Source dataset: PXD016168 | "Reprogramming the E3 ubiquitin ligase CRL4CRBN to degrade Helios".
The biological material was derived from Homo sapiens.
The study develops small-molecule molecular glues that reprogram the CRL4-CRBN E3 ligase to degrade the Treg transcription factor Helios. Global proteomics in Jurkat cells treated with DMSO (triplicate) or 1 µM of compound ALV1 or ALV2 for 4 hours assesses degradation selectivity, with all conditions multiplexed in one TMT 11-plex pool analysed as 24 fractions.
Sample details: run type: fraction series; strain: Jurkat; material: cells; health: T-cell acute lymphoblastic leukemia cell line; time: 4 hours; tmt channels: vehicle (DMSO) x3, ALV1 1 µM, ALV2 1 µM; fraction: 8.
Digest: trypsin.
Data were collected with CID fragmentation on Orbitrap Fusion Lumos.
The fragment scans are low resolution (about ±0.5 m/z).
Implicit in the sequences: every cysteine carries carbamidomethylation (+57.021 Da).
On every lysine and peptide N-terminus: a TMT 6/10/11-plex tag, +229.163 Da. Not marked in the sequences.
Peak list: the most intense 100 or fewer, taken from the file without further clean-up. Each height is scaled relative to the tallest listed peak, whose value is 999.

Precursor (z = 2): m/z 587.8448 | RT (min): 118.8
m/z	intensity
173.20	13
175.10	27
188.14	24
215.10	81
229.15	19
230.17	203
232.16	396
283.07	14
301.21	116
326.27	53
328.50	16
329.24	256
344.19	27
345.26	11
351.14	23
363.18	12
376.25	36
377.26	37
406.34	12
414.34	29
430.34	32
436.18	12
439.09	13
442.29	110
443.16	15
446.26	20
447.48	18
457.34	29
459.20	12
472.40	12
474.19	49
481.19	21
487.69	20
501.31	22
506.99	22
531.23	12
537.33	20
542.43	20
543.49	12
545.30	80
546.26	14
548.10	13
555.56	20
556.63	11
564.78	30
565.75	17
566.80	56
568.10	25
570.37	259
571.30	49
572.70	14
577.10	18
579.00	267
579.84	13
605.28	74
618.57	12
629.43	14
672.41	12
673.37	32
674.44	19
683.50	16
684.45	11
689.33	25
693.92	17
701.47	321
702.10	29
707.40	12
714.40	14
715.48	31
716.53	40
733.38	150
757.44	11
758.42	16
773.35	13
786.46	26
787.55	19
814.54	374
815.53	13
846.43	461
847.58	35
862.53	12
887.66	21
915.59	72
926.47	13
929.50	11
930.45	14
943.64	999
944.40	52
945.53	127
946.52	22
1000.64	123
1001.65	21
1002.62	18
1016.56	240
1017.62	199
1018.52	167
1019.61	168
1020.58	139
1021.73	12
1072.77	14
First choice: VLQMLEGR 0.99
Modified residues: only the fixed ones; Elemental formula: C48[13C]4H92N13[15N]O14S; Mass error: +0.7 ppm; Intensity explained: 62%; Cleavages seen: 7 of 7; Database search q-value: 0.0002; Source protein: LisH domain-containing protein ARMC9 (ARMC9, Q7Z3E5); Position in protein: 414-421; Taxon: Homo sapiens; Observed mass: 1173.675 Da; Residues whose order the peaks leave open: none
Peak assignments:
175.10: y1
232.16: y2
474.19: y4
605.28: y5
733.38: y6
846.43: y7
329.24: b1
442.29: b2
570.37: b3
701.47: b4
814.54: b5
943.64: b6
1000.64: b7
215.10: y2-NH3
344.19: y3-NH3
457.34: y4-NH3
301.21: a1
414.34: a2
915.59: a6
579.00: prec-H2O^2
443.16: b2 M+1
571.30: b3 M+1
815.53: b5 M+1
847.58: y7 M+1
1001.65: b7 M+1